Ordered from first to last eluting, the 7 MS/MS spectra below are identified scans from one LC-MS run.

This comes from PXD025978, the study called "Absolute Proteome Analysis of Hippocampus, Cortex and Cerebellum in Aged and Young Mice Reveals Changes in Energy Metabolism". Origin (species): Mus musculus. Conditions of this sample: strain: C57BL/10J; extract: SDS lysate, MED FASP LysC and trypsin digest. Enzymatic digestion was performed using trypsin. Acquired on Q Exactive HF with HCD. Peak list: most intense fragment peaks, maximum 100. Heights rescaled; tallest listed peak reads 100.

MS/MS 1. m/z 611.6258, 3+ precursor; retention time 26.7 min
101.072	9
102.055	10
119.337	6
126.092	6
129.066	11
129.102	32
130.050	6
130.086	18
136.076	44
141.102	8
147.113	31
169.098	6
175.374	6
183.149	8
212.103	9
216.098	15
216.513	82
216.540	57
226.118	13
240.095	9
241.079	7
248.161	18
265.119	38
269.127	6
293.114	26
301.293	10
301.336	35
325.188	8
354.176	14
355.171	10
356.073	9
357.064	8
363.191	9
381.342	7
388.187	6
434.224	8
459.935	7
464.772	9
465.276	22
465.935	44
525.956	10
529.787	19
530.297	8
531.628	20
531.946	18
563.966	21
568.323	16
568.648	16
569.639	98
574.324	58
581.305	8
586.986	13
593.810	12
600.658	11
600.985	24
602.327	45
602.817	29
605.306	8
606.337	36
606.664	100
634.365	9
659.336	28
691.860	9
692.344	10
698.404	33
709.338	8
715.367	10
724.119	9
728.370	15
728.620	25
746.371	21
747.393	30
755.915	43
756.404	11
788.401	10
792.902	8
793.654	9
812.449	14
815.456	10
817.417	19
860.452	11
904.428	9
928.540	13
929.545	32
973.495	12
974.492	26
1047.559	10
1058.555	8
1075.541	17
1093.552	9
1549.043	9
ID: TNATSPGVNSSASPQATDK
Estimated confidence: probable, 90%
Modified residues: none
Ions assigned: 101.072 = Q immonium; 129.102 = y1-18; 130.086 = y1-17; 147.113 = y1; 216.098 = b2; 269.127 = b3-18; 363.191 = y3; 388.187 = b4; 434.224 = y4; 659.336 = y6; 728.370 = b8; 746.371 = y7; 817.417 = y8; 904.428 = y9

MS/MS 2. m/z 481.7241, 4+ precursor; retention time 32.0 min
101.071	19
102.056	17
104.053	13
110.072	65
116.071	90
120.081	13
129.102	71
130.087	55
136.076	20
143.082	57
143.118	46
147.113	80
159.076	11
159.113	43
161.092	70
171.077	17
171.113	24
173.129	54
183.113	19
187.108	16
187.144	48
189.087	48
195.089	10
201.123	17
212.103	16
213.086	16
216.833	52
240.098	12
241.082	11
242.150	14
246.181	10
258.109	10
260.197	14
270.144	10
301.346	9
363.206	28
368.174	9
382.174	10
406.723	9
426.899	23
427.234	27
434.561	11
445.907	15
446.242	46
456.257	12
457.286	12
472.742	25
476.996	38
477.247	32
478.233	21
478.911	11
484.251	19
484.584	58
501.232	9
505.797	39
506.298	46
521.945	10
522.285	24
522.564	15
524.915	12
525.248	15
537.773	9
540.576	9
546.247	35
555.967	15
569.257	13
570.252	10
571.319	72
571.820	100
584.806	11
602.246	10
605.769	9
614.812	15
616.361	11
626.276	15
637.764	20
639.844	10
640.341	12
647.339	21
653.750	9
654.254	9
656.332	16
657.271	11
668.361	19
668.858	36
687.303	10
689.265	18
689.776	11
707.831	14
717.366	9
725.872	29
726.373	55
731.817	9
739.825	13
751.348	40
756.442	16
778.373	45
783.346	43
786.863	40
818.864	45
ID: STVASCM(ox)HRQETVDCLK
Estimated confidence: confident, 99%
Modified residues: oxidation on M7
Ions assigned: 101.071 = Q immonium; 102.056 = E immonium; 104.053 = M immonium; 110.072 = H immonium; 129.102 = y1-18; 130.087 = y1-17; 147.113 = y1; 161.092 = a2; 171.077 = b2-18; 189.087 = b2; 260.197 = y2; 270.144 = b3-18; 363.206 = y3; 478.233 = y4; 522.564 = y13^3+; 546.247 = y14^3+; 614.812 = y10^2+; 707.831 = y12-64^2+; 739.825 = y12^2+; 751.348 = y13-64^2+; 783.346 = y13^2+; 786.863 = y14-64^2+; 818.864 = y14^2+

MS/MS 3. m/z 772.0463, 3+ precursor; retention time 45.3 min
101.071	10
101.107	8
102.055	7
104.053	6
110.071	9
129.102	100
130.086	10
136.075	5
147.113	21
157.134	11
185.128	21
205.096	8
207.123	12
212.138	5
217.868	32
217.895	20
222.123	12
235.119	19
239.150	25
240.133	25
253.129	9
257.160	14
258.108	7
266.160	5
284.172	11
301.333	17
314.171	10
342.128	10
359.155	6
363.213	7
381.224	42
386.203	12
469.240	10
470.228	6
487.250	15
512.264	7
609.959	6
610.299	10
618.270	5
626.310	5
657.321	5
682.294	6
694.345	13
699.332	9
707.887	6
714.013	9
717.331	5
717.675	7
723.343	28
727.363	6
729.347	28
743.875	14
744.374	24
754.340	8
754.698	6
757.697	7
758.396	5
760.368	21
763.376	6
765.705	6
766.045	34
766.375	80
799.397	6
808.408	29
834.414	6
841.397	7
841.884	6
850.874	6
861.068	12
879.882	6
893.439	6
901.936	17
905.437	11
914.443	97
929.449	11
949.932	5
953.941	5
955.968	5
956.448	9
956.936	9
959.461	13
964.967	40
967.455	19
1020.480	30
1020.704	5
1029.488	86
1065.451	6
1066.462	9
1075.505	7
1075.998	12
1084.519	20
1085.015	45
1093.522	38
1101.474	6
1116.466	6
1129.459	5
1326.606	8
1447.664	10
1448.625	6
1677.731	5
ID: KQETPDEVGSQRFSVNMPHK
Estimated confidence: confident, 99%
Modified residues: none
Ions assigned: 101.071 = Q immonium; 101.107 = a1; 102.055 = E immonium; 104.053 = M immonium; 110.071 = H immonium; 129.102 = y1-18; 130.086 = y1-17; 147.113 = y1; 207.123 = internal PH-28; 235.119 = internal PH; 239.150 = b2-18; 240.133 = b2-17; 257.160 = b2; 258.108 = internal QE; 266.160 = y2-18; 284.172 = y2; 342.128 = internal PDE; 359.155 = internal QET; 363.213 = y3-18; 381.224 = y3; 386.203 = b3; 469.240 = b4-18; 470.228 = b4-17; 487.250 = b4; 512.264 = y4; 626.310 = y5; 657.321 = y11-17^2+; 694.345 = y12^2+; 699.332 = b6; 729.347 = y19^3+; 743.875 = y13^2+; 744.374 = y13^2+ isotope; 766.045 = p-18^3+; 766.375 = p-17^3+; 799.397 = y14-18^2+; 808.408 = y14^2+; 901.936 = b16^2+; 905.437 = y16-18^2+; 914.443 = y16^2+; 955.968 = y17-18^2+; 956.448 = y17-17^2+; 964.967 = y17^2+; 967.455 = b17^2+; 1020.480 = y18-18^2+; 1029.488 = y18^2+; 1075.505 = b19-18^2+; 1075.998 = b19-17^2+; 1084.519 = b19^2+; 1085.015 = b19^2+ isotope; 1093.522 = y19^2+

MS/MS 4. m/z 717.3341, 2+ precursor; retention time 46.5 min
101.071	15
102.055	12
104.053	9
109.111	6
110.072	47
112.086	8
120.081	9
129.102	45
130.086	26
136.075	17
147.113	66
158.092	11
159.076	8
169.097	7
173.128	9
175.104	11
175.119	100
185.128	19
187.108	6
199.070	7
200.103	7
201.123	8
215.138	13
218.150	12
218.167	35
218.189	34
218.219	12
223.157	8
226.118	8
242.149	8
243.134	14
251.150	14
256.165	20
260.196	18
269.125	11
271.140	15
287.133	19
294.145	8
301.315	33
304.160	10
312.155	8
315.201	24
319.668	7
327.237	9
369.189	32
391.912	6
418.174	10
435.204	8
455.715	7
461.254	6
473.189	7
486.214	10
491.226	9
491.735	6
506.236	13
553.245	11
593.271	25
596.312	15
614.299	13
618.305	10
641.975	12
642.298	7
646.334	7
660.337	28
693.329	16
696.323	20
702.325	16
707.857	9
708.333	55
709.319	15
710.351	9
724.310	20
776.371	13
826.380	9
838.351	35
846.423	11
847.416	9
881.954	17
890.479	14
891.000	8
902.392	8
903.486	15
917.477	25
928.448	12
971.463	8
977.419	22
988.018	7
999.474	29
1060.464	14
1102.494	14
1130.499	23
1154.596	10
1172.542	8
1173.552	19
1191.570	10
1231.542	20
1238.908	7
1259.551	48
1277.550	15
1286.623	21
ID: (pyro)-QSIQRNMSAMER
Estimated confidence: confident, 99%
Modified residues: cyclisation to pyroglutamate on the N-terminus
Ions assigned: 101.071 = Q immonium; 102.055 = E immonium; 104.053 = M immonium; 112.086 = R-17 immonium; 158.092 = y1-17; 175.119 = y1; 199.070 = b2; 287.133 = y2-17; 294.145 = b3-18; 304.160 = y2; 312.155 = b3; 418.174 = y3-17; 435.204 = y3; 455.715 = b8-18^2+; 491.226 = b9-18^2+; 506.236 = y4; 553.245 = y9-17^2+; 593.271 = y5; 596.312 = b5; 618.305 = y10^2+; 693.329 = b6-17; 708.333 = p-18^2+; 710.351 = b6; 724.310 = y6; 838.351 = y7; 928.448 = b8; 977.419 = y8-17; 999.474 = b9; 1130.499 = b10; 1259.551 = b11

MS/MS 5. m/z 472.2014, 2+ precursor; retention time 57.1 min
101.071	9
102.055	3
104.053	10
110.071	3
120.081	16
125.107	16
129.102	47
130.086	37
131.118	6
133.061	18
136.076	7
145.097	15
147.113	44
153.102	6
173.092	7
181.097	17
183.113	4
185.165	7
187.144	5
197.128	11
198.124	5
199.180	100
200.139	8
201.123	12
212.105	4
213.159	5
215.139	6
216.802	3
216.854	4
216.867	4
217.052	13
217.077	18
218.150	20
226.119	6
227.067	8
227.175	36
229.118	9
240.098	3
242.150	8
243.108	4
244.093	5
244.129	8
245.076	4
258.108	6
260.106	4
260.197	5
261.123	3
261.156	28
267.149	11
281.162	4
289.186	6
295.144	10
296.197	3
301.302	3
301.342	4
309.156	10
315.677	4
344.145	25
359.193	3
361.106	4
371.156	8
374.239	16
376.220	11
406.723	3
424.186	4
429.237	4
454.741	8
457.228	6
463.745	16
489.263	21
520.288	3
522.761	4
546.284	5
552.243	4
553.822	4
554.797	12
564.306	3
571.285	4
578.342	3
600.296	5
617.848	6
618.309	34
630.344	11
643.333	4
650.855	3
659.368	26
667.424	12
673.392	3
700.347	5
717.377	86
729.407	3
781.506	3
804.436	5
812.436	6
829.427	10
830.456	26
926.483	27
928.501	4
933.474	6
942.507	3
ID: FFEQMQN
Estimated confidence: probable, 90%
Modified residues: none
Ions assigned: 101.071 = Q immonium; 102.055 = E immonium; 104.053 = M immonium; 120.081 = F immonium; 133.061 = y1; 243.108 = y2-18; 244.093 = y2-17; 261.123 = y2; 267.149 = a2; 295.144 = b2; 424.186 = b3; 552.243 = b4

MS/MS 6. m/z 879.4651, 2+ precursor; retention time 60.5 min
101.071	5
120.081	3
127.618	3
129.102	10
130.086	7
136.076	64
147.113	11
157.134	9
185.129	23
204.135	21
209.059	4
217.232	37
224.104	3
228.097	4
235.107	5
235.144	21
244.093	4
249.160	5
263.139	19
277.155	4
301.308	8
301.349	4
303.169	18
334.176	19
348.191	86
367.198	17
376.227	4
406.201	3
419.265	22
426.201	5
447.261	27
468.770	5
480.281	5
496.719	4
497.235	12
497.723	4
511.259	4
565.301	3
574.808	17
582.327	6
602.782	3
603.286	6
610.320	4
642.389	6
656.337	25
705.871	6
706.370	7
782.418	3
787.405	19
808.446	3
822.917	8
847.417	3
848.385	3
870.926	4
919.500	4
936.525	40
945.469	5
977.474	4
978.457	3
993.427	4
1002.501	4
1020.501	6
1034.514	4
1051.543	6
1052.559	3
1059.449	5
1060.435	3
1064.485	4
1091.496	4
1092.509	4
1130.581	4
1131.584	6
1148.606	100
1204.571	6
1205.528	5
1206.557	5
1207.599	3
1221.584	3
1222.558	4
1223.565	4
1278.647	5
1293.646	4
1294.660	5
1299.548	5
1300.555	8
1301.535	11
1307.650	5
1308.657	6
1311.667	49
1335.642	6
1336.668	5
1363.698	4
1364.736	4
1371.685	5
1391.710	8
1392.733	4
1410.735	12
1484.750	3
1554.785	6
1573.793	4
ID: IAYVYPDQRTALYGK
Estimated confidence: confident, 99%
Modified residues: none
Ions assigned: 101.071 = Q immonium; 129.102 = y1-18; 130.086 = y1-17; 136.076 = Y immonium; 147.113 = y1; 157.134 = a2; 185.129 = b2; 204.135 = y2; 235.107 = internal AY; 235.144 = internal YV-28; 244.093 = internal DQ; 249.160 = internal LY-28; 263.139 = internal YV; 277.155 = internal LY; 334.176 = internal AYV; 348.191 = b3; 367.198 = y3; 419.265 = a4; 426.201 = internal YVY; 447.261 = b4; 468.770 = y8^2+; 480.281 = y4; 497.235 = internal AYVY; 574.808 = y10^2+; 582.327 = a5; 610.320 = b5; 656.337 = y11^2+; 705.871 = y12^2+; 706.370 = y12^2+ isotope; 787.405 = y13^2+; 822.917 = y14^2+; 919.500 = y8-17; 936.525 = y8; 1034.514 = y9-17; 1051.543 = y9; 1130.581 = y10-18; 1131.584 = y10-17; 1148.606 = y10; 1207.599 = b10; 1278.647 = b11; 1293.646 = y11-18; 1294.660 = y11-18 isotope; 1311.667 = y11; 1392.733 = y12-18; 1410.735 = y12; 1554.785 = b13; 1573.793 = y13

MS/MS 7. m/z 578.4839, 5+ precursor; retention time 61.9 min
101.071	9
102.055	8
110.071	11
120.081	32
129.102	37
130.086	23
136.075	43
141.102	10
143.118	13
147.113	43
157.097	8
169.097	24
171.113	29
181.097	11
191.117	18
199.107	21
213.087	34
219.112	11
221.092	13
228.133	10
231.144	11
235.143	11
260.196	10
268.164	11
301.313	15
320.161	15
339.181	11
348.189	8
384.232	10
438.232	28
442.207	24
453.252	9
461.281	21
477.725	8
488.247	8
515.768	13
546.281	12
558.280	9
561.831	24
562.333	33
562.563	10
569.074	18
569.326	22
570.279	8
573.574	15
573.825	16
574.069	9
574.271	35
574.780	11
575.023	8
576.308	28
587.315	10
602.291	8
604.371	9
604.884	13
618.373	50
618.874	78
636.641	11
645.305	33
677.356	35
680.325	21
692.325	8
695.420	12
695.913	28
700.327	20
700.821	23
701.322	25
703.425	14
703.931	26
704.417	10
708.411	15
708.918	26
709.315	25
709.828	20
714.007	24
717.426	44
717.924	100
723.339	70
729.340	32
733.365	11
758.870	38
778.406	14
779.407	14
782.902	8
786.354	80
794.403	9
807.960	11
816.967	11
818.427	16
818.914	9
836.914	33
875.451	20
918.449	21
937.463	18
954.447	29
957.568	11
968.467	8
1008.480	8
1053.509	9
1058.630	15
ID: RVQSCPDPAVYGVVQSGDHVGRTCMVK
Estimated confidence: probable, 90%
Modified residues: none
Ions assigned: 101.071 = Q immonium; 110.071 = H immonium; 120.081 = b2-17^2+; 129.102 = y1-18; 130.086 = y1-17; 136.075 = Y immonium; 147.113 = y1; 268.164 = internal PAV; 320.161 = internal VYG; 384.232 = b3; 438.232 = y8-18^2+; 442.207 = b8^2+; 453.252 = b4-18; 477.725 = b9^2+; 488.247 = internal PAVYG; 515.768 = y9^2+; 546.281 = a5; 558.280 = y16^3+; 574.271 = b5; 587.315 = internal PAVYGV; 645.305 = y12^2+; 700.327 = y13-18^2+; 700.821 = y13-17^2+; 701.322 = y13-17^2+ isotope; 758.870 = y14^2+; 786.354 = b7; 794.403 = y7; 836.914 = y16^2+; 875.451 = y8-18; 918.449 = y17^2+; 954.447 = b9; 1053.509 = b10